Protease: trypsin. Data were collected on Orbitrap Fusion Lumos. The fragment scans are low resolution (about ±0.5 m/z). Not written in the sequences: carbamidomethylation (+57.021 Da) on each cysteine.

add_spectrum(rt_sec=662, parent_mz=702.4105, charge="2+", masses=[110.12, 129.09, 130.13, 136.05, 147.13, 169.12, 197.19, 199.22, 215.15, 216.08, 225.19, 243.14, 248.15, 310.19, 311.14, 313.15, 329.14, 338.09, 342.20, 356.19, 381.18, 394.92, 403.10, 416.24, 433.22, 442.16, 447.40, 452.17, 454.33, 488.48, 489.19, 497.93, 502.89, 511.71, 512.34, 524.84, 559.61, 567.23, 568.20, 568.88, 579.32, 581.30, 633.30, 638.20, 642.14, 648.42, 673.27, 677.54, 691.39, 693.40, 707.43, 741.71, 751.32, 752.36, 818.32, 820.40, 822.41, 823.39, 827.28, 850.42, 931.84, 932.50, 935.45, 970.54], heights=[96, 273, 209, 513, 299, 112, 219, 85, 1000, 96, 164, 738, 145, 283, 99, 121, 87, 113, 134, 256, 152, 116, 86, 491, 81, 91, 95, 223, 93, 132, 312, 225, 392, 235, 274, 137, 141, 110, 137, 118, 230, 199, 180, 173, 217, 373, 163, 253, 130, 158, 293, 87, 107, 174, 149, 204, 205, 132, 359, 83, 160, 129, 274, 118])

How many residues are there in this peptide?
Number of residues: 12.

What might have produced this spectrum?
ELILDIKYPATK (prob. 0.99)

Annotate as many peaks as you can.
129.09 [y1-18] | 136.05 [imm. Y] | 147.13 [y1] | 215.15 [a2] | 225.19 [b2-18] | 243.14 [b2] | 248.15 [y2] | 356.19 [b3] | 416.24 [y4] | 524.84 [y9^2] | 579.32 [y5] | 581.30 [y10^2] | 693.40 [prec-18^2] | 707.43 [y6] | 820.40 [y7] | 935.45 [y8] | 970.54 [b8-18]

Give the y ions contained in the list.
y1, y2, y4, y5, y6, y7, y8, y9 and y10.

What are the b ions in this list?
b2 and b3.